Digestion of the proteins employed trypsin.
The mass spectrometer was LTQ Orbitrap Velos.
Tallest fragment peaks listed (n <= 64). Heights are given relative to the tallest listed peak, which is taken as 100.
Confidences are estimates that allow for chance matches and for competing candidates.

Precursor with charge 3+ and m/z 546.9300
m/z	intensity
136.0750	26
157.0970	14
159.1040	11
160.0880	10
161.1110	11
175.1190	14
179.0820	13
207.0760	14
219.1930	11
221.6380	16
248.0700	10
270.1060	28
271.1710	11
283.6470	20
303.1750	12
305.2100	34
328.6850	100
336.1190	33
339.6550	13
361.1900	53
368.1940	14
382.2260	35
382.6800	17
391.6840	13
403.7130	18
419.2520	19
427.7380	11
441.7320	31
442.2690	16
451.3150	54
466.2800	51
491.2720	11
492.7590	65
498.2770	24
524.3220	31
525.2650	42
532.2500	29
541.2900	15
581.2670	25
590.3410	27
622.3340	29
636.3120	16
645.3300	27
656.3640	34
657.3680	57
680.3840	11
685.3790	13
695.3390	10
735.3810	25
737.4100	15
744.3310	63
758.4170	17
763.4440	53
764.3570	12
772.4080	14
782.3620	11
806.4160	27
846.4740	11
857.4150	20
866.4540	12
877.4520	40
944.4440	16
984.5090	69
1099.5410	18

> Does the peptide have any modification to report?
Yes, as follows: an iTRAQ 8-plex tag on the N-terminus and oxidation on M2.

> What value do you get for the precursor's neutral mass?
With 1.00728 as the proton mass, (m/z − 1.00728) × 3 = 1637.768 Da.

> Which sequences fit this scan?
(+304.21)-NM(+15.99)ESLYDYGAR
Confidence: secure
Not ruled out: none found

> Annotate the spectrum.
744.3310,y6
305.2100,whole tag
136.0750,Imm-Y
581.2670,y5
857.4150,y7
419.2520,b1
944.4440,y8
175.1190,y1
764.3570,b4-H2O
303.1750,y3
782.3620,b4
695.3390,b3

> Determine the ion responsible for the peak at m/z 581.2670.
It is y5 at m/z 581.2670: the last 5 residues (DYGAR), charge 1+.